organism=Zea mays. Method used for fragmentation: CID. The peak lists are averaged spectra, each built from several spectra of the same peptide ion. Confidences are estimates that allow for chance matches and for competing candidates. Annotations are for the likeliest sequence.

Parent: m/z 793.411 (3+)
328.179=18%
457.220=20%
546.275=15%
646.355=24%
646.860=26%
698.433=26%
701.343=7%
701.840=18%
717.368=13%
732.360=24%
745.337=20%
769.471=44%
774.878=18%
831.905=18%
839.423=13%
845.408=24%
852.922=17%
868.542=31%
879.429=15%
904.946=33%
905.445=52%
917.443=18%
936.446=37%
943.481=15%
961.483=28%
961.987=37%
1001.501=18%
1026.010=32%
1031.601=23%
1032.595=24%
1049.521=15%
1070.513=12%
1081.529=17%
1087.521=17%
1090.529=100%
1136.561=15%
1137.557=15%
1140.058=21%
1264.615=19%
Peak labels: y5 546.28; y6 +W 732.36; y7 +F 879.43; y8 +G 936.45; y9 +I 1049.52; y10 +S 1136.56; y12 +GA 1264.62; y13^2 +H 701.34; y14^2 +F 774.88; y16^2 +FI 904.95; y17^2 +L 961.48; y18^2 +E 1026.01; y19^2 +E 1090.53; y20^2 +V 1140.06; b3 +VVE 328.18; b4 +E 457.22; b6 +LF 717.37; y19-18^2 1081.53; y16^2 iso1 905.45; y17^2 iso1 961.99; y10 iso1 1137.56
Best candidate: VVEELFIFHGASIGFWQGDVK
Certainty: 0.99
Mods: none; Intensity explained: 59%; Order not shown by the fragments: G10-A11, Q17-K21